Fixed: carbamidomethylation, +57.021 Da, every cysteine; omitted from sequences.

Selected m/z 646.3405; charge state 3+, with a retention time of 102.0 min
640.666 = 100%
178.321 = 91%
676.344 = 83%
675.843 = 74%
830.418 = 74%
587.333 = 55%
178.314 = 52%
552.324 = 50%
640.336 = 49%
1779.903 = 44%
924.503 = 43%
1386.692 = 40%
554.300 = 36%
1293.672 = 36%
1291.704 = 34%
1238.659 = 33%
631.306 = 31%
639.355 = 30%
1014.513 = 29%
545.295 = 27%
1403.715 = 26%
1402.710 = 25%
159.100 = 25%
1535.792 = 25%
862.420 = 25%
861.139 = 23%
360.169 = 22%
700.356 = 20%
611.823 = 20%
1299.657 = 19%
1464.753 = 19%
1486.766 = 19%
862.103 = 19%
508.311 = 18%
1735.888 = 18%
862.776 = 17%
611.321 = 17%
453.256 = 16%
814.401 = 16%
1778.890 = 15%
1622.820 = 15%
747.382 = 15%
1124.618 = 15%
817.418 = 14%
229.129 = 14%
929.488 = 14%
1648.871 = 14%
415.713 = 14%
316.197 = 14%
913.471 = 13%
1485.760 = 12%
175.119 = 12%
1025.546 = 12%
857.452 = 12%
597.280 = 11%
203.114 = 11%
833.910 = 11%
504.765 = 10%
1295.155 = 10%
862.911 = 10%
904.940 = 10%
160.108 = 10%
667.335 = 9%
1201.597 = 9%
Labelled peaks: 159.10 (z1); 175.12 (y1); 203.11 (c2); 316.20 (c3); 415.71 (y7 2+); 453.26 (c4); 504.77 (b9 2+); 545.30 (b10-H2O 2+); 552.32 (c5); 554.30 (b10 2+); 587.33 (y5); 611.32 (b11 2+); 611.82 (b11 2+ 13C); 639.36 (c6); 640.34 (prec-H2O 3+); 640.67 (prec-NH3 3+); 667.34 (b12-NH3 2+); 675.84 (b12 2+); 676.34 (b12 2+ 13C); 700.36 (z6); 814.40 (z7); 830.42 (y7); 913.47 (z8); 924.50 (c8); 929.49 (y8); 1014.51 (z9); 1025.55 (c9); 1124.62 (c10); 1201.60 (z10+H); 1238.66 (c11); 1299.66 (z11); 1386.69 (z12); 1402.71 (y12); 1403.72 (y12 13C); 1464.75 (c13); 1485.76 (z13); 1486.77 (z13+H); 1535.79 (c14); 1622.82 (z14); 1648.87 (c15); 1735.89 (z15); 1779.90 (c16)
Candidates:
#1 QGLHVSVWTVNEPALMR | 0.99
Mods: none | Matched intensity: 71% | Cleavages seen: 14 of 16 | Observed mass: 1936.000 Da | Order taken from the database: Q1-G2, V7-W8

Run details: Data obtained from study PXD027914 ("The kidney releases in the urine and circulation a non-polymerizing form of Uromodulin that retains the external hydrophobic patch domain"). Sample details: organism: Homo sapiens; method: Orbitrap Fusion Lumos, trypsin digest, EThcD. Proteins were proteolysed with trypsin. The data were collected using EThcD fragmentation.